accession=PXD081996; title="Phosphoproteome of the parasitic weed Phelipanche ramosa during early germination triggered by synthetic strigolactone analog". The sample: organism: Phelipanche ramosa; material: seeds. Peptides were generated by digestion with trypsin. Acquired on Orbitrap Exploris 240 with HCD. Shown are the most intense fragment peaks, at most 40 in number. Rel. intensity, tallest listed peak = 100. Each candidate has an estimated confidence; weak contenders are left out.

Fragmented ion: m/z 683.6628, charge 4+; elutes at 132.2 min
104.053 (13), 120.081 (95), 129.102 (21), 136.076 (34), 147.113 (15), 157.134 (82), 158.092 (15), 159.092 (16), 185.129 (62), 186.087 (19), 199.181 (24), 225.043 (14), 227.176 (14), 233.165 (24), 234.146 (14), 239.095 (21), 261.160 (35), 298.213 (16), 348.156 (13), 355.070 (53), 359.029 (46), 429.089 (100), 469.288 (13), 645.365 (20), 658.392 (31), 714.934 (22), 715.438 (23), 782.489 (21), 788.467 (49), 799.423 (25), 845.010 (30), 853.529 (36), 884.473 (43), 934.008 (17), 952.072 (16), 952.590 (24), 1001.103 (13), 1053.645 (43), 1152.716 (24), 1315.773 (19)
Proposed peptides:
  ALIAEFIATLLFLYVTVATVIGHKK (prob. 99%)
Mods: none
Share of listed intensity explained: 66%
Bonds covered: 15 of 24
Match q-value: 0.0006
Observed mass: 2730.622 Da
Fragment ions: [(120.08, "F immonium"), (129.10, "y1-H2O"), (136.08, "Y immonium"), (147.11, "y1"), (157.13, "a2"), (185.13, "b2"), (199.18, "internal-LI-CO"), (227.18, "internal-LI"), (233.17, "internal-FI-CO"), (261.16, "internal-FI"), (298.21, "b3"), (348.16, "internal-AEF"), (469.29, "y4"), (645.37, "b6"), (658.39, "y12^2+"), (714.93, "y13^2+"), (715.44, "y13^2+ isotope"), (782.49, "y7"), (788.47, "y14^2+"), (845.01, "y15^2+"), (853.53, "y8"), (952.07, "y17^2+"), (952.59, "y9"), (1053.65, "y10"), (1152.72, "y11"), (1315.77, "y12")]